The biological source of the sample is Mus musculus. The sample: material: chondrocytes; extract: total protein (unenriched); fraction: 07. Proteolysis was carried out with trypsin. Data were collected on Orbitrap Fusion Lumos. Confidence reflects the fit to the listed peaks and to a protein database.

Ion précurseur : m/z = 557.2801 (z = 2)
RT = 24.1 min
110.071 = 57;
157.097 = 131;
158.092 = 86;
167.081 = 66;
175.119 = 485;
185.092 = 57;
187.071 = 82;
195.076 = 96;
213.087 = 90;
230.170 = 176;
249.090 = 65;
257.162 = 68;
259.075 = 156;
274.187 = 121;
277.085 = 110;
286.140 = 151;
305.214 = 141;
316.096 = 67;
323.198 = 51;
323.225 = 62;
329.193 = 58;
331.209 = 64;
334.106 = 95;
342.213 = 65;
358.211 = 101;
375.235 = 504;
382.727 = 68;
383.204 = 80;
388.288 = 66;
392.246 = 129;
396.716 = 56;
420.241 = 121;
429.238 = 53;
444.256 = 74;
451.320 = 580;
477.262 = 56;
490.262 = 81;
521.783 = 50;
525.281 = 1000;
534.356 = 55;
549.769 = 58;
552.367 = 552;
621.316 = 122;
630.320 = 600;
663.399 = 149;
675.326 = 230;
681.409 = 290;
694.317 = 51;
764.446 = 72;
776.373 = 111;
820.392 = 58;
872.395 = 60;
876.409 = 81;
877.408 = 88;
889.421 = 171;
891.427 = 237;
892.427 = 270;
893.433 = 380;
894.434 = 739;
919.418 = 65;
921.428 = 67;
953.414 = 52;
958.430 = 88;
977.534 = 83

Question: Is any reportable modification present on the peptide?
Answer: Yes. Modification entry: a TMTpro tag on the N-terminus and oxidation on M3.

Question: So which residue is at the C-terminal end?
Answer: R (arginine).

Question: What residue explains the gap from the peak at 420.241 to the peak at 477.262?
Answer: The spacing of 57.021 matches glycine (G), whose residue mass is 57.021.

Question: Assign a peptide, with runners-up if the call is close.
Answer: [TMTpro]-DGM[Oxidation]DTVR (confidence 99%)

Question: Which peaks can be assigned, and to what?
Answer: {"y1-NH3": 158.09, "y1": 175.12, "y2-NH3": 257.16, "y2": 274.19, "whole tag": 305.21, "y3-NH3": 358.21, "y3": 375.24, "a1": 392.25, "b1": 420.24, "b2": 477.26, "y4": 490.26, "p-CH4SO²⁺": 525.28, "y6-CH4SO": 630.32, "b4-CH4SO": 675.33, "y6": 694.32, "b5-CH4SO": 776.37, "b6-H2O": 921.43}